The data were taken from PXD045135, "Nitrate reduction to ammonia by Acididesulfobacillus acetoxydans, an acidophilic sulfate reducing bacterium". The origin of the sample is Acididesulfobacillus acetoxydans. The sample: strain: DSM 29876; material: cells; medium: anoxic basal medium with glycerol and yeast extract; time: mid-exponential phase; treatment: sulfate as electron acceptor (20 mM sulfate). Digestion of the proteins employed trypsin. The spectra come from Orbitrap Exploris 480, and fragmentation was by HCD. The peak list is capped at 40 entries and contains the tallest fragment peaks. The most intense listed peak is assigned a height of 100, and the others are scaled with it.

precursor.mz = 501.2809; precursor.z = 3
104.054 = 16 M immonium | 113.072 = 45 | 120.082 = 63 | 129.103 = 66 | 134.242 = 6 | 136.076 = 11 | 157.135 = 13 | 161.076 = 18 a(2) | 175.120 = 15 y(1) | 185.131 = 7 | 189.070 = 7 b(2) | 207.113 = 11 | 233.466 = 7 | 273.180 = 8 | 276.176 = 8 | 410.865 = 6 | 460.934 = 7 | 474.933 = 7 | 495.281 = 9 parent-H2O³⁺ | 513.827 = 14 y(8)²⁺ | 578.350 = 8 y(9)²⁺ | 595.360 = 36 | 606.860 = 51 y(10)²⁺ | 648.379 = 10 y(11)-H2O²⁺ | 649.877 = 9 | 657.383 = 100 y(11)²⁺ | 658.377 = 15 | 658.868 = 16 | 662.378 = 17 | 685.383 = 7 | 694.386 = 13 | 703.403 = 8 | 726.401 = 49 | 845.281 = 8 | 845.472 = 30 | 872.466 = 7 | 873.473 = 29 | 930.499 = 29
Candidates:
* GMTGENLLRLLER (prob. 90%)
Mods: none
Theoretical neutral mass: 1500.8082 Da
Mass error: +8.4 ppm
Bonds covered: 5 of 12
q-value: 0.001
Protein: Small ribosomal subunit protein uS4 (rpsD, A0A8S0XVB0)
Position in protein: 87-99
Protein's organism: Acididesulfobacillus acetoxydans
Neutral mass: 1500.821 Da